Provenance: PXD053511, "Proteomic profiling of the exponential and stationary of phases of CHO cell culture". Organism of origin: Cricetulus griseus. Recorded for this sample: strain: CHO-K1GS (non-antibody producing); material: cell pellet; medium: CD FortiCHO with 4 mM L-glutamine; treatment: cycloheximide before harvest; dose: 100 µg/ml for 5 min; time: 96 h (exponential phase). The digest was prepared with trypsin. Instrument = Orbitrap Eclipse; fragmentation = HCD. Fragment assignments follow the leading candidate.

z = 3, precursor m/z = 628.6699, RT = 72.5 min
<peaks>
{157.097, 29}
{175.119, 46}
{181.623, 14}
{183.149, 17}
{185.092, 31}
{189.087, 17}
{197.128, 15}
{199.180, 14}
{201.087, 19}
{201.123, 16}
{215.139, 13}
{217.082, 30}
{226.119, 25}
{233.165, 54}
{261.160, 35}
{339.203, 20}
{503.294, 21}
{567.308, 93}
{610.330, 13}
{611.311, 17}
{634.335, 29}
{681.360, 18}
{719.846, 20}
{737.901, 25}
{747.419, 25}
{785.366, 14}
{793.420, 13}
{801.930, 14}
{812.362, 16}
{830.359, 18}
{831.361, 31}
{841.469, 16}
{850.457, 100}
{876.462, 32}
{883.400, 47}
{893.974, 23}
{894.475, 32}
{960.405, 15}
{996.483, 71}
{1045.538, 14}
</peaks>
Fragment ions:
157.097 → a2
175.119 → y1
185.092 → b2
226.119 → int(PQ)
339.203 → int(PQI)
503.294 → y4
567.308 → y9(2+)
634.335 → y5
681.360 → y11(2+)
737.901 → y12(2+)
747.419 → y6
793.420 → y13-NH3(2+)
801.930 → y13(2+)
850.457 → y14(2+)
876.462 → y7
893.974 → y15(2+)
894.475 → y15(2+)+i
Interpretation: PSPQILDEKELMSQLR (99%)
Mods: none
Error: +3.0 ppm
Explained intensity: 52%
Backbone bonds with an ion: 11 of 15
Observed mass: 1882.988 Da
Residues the ladder does not order: L6-D7, E8-K9, S13-L15